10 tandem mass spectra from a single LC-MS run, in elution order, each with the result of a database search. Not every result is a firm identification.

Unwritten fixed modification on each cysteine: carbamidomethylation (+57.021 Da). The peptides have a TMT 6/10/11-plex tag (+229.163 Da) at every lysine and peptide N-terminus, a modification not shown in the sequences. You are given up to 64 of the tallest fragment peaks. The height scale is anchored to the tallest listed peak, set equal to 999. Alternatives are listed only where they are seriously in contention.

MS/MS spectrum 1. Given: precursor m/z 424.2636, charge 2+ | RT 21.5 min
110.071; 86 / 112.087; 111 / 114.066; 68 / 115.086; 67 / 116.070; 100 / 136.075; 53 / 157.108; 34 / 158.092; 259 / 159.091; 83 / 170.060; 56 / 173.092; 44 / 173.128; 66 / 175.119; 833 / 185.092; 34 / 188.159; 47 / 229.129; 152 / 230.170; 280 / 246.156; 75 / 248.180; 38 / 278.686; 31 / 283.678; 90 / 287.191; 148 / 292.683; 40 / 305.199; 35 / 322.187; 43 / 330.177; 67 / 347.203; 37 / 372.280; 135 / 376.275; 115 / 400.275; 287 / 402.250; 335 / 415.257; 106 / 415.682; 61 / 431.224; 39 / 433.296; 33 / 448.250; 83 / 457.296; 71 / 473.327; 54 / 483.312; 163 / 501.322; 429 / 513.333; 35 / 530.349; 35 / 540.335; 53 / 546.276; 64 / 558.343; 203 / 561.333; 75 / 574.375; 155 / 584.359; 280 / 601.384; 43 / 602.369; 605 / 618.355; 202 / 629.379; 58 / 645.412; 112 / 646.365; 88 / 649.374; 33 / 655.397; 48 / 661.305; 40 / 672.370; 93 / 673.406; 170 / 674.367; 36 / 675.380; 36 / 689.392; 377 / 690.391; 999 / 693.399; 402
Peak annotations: nothing assigned
Assignment: unidentified

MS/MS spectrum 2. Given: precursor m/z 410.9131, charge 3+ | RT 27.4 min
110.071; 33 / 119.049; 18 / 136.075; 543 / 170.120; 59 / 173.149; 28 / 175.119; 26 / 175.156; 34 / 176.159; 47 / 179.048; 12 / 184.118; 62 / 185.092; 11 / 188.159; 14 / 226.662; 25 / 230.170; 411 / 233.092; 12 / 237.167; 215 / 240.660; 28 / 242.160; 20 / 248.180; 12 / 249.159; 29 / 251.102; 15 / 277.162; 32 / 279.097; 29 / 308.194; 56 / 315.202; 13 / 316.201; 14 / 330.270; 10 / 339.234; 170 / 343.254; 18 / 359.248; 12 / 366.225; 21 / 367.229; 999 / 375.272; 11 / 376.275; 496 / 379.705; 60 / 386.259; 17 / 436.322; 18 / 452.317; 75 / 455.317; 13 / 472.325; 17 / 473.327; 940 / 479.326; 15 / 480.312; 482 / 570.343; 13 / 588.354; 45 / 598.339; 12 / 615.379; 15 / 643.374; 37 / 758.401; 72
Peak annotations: nothing assigned
Assignment: no reliable match

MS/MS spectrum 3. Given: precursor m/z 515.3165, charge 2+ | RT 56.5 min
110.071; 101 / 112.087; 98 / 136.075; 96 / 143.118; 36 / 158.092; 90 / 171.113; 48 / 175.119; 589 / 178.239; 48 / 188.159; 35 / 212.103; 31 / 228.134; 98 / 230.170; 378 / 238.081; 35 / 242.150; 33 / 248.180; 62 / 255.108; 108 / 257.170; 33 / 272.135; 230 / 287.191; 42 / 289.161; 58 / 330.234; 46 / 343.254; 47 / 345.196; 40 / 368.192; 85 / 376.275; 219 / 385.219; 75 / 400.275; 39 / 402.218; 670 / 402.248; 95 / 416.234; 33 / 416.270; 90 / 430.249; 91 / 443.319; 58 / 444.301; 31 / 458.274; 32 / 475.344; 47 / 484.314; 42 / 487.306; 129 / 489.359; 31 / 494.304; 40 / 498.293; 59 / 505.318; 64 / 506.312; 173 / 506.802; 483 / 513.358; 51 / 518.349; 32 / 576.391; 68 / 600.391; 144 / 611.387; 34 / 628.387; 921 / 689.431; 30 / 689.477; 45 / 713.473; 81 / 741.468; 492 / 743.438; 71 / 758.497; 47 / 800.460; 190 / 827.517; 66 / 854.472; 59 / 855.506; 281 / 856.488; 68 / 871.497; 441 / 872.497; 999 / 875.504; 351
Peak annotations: 628.387 is b4 | 175.119 is y1 | 741.468 is b5 | 506.802 is precursor-NH3++ | 230.170 is cleaved tag | 855.506 is b6 | 272.135 is y2-NH3 | 506.312 is precursor-H2O++ | 600.391 is a4 | 112.087 is Imm-R-NH3 | 402.248 is y3 | 158.092 is y1-NH3 | 713.473 is a5 | 385.219 is y3-NH3 | 743.438 is y6 | 827.517 is a6 | 289.161 is y2 | 513.358 is b3 | 287.191 is b1 | 400.275 is b2
Assignment: GLLDLNR, probability 70%

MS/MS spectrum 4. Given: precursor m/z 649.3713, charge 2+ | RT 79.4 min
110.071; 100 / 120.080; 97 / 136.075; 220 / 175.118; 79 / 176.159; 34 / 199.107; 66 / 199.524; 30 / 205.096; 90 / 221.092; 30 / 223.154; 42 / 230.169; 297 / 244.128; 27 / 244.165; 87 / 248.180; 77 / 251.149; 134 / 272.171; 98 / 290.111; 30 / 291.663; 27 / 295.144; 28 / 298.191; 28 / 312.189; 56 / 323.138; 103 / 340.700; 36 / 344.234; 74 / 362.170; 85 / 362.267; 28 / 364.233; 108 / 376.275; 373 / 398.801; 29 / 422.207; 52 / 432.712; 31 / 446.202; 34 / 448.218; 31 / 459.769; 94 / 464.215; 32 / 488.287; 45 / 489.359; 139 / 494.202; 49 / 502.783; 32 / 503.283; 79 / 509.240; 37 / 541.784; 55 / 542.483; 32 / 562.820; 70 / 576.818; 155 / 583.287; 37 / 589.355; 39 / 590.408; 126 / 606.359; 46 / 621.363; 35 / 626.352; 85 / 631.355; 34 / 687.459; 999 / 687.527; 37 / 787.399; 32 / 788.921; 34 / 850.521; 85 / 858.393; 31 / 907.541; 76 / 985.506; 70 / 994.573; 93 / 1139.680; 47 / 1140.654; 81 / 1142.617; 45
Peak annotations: nothing assigned
Assignment: no reliable match

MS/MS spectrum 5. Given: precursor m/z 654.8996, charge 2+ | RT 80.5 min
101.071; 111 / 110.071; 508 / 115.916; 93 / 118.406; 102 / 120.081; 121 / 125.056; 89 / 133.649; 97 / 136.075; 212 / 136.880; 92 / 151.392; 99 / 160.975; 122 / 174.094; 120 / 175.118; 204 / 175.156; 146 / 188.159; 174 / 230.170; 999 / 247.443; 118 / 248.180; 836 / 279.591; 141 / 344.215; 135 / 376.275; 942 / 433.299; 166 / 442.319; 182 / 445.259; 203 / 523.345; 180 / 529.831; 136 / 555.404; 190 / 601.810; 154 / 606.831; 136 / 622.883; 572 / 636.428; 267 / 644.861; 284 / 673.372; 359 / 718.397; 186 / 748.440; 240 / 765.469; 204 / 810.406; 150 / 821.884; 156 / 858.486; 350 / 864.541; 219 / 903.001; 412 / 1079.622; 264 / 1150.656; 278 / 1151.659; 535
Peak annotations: 230.170 is cleaved tag | 376.275 is y1 | 673.372 is b4 | 636.428 is y3 | 748.440 is y4-NH3 | 864.541 is y5 | 765.469 is y4 | 445.259 is b2 | 523.345 is y2 | 344.215 is b1 | 120.081 is Imm-F
Assignment: NTVEIFK, probability 90%
Formula: C55[13C]8H103N11[15N]2O16
Share of listed intensity explained: 34%

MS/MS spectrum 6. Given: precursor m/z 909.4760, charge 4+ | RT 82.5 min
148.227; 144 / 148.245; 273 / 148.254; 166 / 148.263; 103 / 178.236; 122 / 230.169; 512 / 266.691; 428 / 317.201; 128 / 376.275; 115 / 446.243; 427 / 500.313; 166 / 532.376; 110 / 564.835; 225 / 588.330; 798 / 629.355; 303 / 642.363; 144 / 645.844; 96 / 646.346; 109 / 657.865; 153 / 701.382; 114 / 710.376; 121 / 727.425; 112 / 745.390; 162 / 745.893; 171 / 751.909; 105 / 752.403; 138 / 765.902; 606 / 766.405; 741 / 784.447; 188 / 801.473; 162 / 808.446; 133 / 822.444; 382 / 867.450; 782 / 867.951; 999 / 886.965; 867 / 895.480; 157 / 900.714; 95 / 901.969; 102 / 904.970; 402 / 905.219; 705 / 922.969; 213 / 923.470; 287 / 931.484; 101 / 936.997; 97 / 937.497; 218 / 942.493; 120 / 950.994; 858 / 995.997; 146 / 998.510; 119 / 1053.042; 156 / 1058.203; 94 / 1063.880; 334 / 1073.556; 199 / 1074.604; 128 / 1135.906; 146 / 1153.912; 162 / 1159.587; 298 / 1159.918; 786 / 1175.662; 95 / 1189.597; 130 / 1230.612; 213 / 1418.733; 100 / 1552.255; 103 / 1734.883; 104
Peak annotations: nothing assigned
Assignment: no peptide assigned

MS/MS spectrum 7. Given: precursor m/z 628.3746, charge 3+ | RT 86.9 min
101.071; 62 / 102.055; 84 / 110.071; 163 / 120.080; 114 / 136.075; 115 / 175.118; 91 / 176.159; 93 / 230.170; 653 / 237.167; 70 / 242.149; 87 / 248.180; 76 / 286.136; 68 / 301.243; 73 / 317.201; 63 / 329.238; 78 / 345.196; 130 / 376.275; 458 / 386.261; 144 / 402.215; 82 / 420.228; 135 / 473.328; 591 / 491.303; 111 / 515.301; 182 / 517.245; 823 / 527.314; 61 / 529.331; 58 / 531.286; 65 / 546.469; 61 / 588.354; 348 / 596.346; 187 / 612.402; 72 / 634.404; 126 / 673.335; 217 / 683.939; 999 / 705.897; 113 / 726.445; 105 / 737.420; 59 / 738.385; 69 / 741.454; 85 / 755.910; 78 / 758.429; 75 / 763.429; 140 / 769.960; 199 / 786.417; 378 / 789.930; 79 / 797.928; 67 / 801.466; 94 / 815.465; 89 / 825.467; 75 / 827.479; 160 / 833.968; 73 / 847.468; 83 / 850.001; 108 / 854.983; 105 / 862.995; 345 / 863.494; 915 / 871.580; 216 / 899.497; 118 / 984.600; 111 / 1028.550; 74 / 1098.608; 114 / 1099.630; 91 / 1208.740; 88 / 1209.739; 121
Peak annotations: nothing assigned
Assignment: none found

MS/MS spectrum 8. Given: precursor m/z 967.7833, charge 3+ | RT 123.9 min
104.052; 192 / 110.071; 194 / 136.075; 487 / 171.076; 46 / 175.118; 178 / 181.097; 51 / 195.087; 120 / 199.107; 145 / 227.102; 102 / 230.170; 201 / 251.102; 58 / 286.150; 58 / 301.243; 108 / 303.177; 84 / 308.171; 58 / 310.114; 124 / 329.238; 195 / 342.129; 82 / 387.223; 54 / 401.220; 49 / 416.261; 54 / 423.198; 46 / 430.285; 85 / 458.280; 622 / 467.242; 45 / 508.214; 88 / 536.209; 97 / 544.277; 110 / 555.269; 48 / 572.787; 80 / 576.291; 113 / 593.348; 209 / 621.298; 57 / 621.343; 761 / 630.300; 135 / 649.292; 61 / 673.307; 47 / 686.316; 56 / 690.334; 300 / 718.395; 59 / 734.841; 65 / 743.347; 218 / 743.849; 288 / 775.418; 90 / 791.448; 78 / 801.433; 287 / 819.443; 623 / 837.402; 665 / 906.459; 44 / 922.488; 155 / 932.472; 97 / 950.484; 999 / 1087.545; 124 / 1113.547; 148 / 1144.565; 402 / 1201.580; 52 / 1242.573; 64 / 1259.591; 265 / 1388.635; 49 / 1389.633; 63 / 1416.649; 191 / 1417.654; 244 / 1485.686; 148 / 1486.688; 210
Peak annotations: nothing assigned
Assignment: not identified

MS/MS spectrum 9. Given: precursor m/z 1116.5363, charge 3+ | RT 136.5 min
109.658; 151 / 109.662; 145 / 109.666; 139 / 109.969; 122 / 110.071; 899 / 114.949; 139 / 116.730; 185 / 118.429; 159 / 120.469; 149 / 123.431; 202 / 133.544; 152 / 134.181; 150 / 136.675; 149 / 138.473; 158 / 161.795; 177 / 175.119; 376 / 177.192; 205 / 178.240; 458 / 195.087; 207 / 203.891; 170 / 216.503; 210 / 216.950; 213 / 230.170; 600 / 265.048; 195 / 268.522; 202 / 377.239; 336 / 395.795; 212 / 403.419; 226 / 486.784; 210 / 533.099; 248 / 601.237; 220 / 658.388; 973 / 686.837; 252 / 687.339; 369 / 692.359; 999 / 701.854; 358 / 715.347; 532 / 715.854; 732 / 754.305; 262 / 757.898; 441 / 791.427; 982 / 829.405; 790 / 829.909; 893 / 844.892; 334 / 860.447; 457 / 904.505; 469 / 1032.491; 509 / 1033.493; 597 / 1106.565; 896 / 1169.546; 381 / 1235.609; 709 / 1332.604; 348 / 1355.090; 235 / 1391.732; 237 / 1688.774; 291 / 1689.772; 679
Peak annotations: nothing assigned
Assignment: no confident match

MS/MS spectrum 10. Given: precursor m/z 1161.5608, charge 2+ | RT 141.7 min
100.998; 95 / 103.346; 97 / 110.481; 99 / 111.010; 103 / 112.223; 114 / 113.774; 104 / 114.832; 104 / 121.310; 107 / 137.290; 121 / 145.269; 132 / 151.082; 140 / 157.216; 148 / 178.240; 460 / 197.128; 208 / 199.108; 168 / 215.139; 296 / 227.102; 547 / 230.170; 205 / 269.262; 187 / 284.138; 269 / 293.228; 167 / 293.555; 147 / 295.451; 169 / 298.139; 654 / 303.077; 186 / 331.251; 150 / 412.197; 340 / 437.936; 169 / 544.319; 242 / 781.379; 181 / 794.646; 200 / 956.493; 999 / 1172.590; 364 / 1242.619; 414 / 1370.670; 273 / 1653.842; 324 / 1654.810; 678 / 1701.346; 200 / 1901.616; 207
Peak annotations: nothing assigned
Assignment: none found

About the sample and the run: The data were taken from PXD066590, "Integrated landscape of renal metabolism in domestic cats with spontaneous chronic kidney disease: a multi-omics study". Biological source: Felis catus. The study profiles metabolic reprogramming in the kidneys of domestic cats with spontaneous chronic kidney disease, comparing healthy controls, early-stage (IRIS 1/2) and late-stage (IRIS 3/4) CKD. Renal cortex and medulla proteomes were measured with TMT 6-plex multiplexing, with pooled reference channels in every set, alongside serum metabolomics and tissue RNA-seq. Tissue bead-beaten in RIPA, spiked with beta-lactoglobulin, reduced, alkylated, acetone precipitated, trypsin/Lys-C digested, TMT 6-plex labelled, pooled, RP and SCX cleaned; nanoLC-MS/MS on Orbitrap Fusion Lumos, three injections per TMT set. Conditions of this sample: material: kidney cortex. Peptides were produced with trypsin as the protease. Recorded on Orbitrap Fusion Lumos.